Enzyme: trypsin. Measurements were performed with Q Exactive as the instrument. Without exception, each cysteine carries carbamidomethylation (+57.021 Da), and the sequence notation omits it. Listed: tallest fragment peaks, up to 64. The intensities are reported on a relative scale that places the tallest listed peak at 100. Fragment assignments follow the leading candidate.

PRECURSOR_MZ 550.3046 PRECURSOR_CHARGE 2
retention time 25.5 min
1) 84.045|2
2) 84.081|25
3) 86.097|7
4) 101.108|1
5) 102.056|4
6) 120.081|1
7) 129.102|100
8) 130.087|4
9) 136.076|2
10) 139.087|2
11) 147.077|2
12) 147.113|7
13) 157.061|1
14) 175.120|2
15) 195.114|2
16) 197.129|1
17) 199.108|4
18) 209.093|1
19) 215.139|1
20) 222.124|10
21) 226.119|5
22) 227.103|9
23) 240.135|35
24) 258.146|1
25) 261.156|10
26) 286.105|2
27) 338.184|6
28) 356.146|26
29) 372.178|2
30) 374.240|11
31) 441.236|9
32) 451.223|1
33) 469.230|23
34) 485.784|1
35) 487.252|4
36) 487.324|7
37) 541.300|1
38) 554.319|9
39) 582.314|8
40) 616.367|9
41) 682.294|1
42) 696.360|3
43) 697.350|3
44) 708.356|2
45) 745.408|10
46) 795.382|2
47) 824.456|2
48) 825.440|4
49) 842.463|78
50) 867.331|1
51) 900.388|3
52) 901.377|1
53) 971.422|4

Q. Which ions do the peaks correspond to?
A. 129.102 -> y1-18, 842.463 -> y7, 240.135 -> b2-18, 356.146 -> int. PEE, 84.081 -> imm K-17, 469.230 -> int. PEEI, 374.240 -> y3, 261.156 -> y2, 745.408 -> y6, 616.367 -> y5, 227.103 -> int. PE, 582.314 -> int. PEEIL, 147.113 -> y1, 86.097 -> imm L/I, 487.324 -> y4, 825.440 -> y7-17, 102.056 -> a1, 199.108 -> int. PE-28, 130.087 -> y1-17, 696.360 -> int. PEEILN, 824.456 -> y7-18, 84.045 -> imm E-18, 372.178 -> int. EEI, 708.356 -> b6-18, 209.093 -> int. PE-18, 101.108 -> imm K, 258.146 -> b2, 485.784 -> y8^2, 541.300 -> precursor-18^2

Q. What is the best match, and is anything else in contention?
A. {"EKPEEILNK": "99%"}

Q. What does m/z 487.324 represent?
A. The ion y4 accounts for m/z 487.324: the last 4 residues (ILNK), charge 1+.

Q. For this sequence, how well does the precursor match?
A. The calculated m/z equals 550.3033; accordingly, the error equals +2.3 ppm.

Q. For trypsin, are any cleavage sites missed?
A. Missed sites: 0.